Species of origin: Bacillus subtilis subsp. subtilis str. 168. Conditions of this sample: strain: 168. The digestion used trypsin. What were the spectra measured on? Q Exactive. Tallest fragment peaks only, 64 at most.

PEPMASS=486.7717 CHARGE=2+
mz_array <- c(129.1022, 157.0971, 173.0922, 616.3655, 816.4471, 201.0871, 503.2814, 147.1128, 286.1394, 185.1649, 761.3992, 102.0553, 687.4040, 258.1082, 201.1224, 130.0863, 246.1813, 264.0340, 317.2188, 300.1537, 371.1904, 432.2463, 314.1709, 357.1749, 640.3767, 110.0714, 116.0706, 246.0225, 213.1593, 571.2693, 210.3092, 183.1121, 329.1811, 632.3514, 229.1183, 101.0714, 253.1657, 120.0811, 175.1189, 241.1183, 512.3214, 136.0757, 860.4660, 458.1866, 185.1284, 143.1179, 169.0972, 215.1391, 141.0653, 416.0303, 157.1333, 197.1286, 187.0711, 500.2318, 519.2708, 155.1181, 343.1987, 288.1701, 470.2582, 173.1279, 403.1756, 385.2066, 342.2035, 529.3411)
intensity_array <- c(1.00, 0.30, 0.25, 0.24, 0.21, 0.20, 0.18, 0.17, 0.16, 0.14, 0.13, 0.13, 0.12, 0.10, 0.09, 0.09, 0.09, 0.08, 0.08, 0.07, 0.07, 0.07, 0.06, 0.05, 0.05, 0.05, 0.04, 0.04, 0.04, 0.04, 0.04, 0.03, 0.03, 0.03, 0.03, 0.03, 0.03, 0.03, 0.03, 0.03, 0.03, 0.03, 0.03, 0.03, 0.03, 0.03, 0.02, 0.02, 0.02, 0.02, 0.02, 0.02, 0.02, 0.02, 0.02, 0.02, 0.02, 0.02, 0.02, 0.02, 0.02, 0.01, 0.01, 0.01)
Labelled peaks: none
Leading candidate: none found